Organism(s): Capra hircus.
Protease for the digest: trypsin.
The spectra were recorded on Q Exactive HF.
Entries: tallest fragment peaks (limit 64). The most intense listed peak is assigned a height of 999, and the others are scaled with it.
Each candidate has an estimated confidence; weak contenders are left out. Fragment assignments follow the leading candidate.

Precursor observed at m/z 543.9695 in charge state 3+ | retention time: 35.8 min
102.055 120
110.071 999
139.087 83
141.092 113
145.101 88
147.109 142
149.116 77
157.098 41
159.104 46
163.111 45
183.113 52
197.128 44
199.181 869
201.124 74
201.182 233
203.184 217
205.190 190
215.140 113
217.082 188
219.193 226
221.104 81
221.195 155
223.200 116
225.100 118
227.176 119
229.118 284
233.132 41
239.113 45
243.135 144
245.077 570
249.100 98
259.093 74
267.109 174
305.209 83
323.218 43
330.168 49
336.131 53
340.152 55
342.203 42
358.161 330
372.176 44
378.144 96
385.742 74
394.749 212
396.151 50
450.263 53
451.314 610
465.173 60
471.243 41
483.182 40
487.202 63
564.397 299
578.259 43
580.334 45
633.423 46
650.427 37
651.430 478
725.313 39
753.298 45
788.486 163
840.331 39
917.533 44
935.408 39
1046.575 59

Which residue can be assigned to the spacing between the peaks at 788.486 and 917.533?
The residue matching the gap of 129.047 is glutamate (E), residue mass 129.043.

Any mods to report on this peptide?
Yes. On the peptide: an iTRAQ 8-plex tag on K11.

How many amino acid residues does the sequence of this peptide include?
The peptide has 11 residues.

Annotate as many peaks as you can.
y1 = 451.314 | y2 = 564.397 | y3 = 651.430 | y4 = 788.486 | y4++ = 394.749 | y5 = 917.533 | y6 = 1046.575 | y7++ = 580.334 | b2 = 227.176 | b3 = 342.203 | b4 = 471.243 | y3-H2O = 633.423 | y4-H2O++ = 385.742 | y5-H2O++ = 450.263 | a2 = 199.181 | int. SI-H2O = 183.113 | int. SI = 201.124 | int. EI-CO = 215.140 | int. DE-CO = 217.082 | int. LD = 229.118 | int. EH-CO = 239.113 | int. EI = 243.135 | int. DE = 245.077 | int. EE = 259.093 | int. EH = 267.109 | int. LDE = 358.161 | int. EIE = 372.176 | int. EEH = 396.151 | int. EEHS = 483.182 | int. DEIE = 487.202 | E immonium = 102.055 | H immonium = 110.071 | whole tag = 305.209

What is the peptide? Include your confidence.
1. ILDEIEEHSIK[+304.2054] (confidence 0.99)

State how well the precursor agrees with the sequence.
Since the calculated m/z is 543.9715, the error works out to -3.8 ppm.